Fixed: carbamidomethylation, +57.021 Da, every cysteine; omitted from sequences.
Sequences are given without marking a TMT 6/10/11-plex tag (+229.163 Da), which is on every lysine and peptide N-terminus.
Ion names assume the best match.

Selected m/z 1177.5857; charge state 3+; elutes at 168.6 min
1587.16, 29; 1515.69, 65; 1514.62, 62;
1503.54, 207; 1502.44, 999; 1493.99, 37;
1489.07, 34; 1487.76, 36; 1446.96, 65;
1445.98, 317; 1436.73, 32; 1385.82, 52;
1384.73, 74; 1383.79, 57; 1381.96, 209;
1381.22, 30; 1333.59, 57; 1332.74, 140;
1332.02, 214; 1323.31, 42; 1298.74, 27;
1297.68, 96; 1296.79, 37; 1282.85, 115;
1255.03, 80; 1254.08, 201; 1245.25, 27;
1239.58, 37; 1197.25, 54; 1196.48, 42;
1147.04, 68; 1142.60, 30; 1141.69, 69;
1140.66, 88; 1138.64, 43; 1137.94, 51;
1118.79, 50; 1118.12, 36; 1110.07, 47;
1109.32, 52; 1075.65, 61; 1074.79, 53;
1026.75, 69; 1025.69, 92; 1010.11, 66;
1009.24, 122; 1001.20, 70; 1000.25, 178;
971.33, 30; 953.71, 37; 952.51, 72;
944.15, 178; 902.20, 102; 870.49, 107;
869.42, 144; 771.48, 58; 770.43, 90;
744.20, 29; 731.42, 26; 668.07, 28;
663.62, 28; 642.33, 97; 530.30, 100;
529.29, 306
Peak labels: y4 529.29 | y4 M+1 530.30 | y5 642.33 | y6 770.43 | y6 M+1 771.48 | b6 or y7 869.42 | b13^2+ 902.20 | b15-H2O^2+ 1000.25 | b15^2+ 1009.24 | y9 1025.69 | y9 M+1 1026.75 | b17^2+ 1118.12 | y10 1140.66 | y10 M+1 1141.69 | b20^2+ 1254.08 | y12 1296.79 | y23^2+ or b22^2+ 1332.02 | b23^2+ 1381.22 | y13 1383.79 | b11 1487.76
First choice: FPGHSNTPEQYWETLMSGVDGVVQIPAWR
Conf.: 99%
PTMs: only the fixed ones | Source protein: Narbonolide/10-deoxymethynolide synthase PikA1 (PAPYR_8948, A0ABQ8U9J5) | Precursor neutral mass: 3529.735 Da | Order taken from the database: F1-Y11, W12-E13, T14-L15, G18-V19, G21-V23, P26-R29

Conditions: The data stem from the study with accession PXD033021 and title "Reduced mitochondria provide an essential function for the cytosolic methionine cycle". The sample originates from Paratrimastix pyriformis. Conditions of this sample: material: cells; tmt channels: differential centrifugation subcellular fractions (LOPIT). Proteolytic enzyme: trypsin. Mass spectrometer: Orbitrap Fusion. Fragmentation method: CID. Expect fragment mass errors of up to 0.5 m/z.